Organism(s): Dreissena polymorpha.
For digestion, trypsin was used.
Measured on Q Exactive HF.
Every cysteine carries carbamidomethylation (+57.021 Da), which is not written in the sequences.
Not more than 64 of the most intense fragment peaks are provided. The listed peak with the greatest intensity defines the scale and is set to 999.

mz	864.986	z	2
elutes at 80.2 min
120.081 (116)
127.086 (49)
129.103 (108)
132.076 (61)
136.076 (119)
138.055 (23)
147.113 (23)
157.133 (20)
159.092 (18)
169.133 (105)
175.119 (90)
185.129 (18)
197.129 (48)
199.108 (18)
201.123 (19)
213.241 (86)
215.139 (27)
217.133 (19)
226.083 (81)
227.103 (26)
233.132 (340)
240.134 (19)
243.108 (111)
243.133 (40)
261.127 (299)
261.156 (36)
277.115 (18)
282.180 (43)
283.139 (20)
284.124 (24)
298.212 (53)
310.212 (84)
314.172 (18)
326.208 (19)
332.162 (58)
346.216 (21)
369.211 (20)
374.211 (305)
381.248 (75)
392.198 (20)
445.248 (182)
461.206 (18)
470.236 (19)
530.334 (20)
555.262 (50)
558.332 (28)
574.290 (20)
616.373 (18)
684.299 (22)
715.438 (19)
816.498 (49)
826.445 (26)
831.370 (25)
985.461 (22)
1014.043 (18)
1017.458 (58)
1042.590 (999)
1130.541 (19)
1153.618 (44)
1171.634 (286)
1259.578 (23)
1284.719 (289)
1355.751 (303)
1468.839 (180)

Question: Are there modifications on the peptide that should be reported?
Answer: Yes. Reportable: oxidation on M1.

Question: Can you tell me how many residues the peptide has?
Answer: Its length is 16 residues.

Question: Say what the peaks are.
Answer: 1042.59 is y10+ | 233.13 is a2+ | 374.21 is b3+ | 1355.75 is y13+ | 261.13 is b2+ | 1284.72 is y12+ | 1171.63 is y11+ | 445.25 is b4+ | 1468.84 is y14+ | 175.12 is y1+ | 310.21 is b3-CH4SO+ | 381.25 is b4-CH4SO+ | 298.21 is int ILA | 816.50 is y8+ | 197.13 is b2-CH4SO+ | 1153.62 is y11-H2O+ | 243.13 is int LE | 558.33 is b5+ | 215.14 is int LT | 227.10 is int EP | 346.22 is a3+ | 530.33 is a5+ | 157.13 is int LA-CO | 201.12 is int TV | 199.11 is int EP-CO | 616.37 is y6+ | 314.17 is int ALE | 185.13 is int LA

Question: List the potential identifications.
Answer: {"M(ox)ILALEPETVLTGGLR": "99%"}

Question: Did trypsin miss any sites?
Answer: Count: 0.

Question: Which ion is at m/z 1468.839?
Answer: m/z 1468.839 is identified as y14+, representing the last 14 residues (LALEPETVLTGGLR), charge 1+.